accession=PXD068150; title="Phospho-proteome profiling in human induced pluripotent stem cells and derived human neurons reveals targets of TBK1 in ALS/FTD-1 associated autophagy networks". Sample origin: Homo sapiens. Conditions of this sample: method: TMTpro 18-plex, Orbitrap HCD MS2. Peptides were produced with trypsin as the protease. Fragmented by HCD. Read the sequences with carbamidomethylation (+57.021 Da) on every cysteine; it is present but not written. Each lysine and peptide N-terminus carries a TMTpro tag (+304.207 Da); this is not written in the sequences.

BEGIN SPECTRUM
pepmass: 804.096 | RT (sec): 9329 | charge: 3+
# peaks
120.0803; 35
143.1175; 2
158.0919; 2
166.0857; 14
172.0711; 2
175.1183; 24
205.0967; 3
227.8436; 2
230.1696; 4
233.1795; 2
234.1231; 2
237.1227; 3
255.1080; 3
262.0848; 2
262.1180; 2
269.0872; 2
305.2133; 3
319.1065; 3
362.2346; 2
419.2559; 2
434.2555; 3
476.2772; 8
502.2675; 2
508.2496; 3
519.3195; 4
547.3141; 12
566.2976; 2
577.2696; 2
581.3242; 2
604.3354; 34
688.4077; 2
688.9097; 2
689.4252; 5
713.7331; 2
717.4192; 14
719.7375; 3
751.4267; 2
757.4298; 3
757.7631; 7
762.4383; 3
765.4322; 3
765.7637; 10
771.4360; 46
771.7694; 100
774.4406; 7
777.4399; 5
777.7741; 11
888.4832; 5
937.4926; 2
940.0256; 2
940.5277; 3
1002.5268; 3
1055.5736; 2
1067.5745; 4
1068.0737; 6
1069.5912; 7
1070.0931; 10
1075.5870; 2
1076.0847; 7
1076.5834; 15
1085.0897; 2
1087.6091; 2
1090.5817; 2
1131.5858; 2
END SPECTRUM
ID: EFLNEKPRLS(+79.97)FADR [good]
Modified residues: phosphorylation on S10
Calculated monoisotopic mass: 2409.2703 Da
Explained intensity: 51%
Bond coverage: 5 of 13
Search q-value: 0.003
From protein: Protein kinase C theta type (PRKCQ, Q04759)
Position in protein: 667-680
Order not shown by the fragments: L3-E5, K6-S10, F11-D13
Peak annotations:
  120.08 imm. F
  158.09 y1-NH3
  175.12 y1
  305.21 intact tag
  434.26 b1
  508.25 y4
  577.27 y5-H3PO4
  581.32 b2
  688.41 y9-H3PO4++
  688.91 y9-H3PO4++ isotope
  771.44 prec-H3PO4+++
  771.77 prec-H3PO4+++ isotope
  937.49 b5
  940.03 y13-H3PO4++
  940.53 y13-H3PO4++ isotope
  1069.59 b13-H3PO4++
  1070.09 b13-H3PO4++ isotope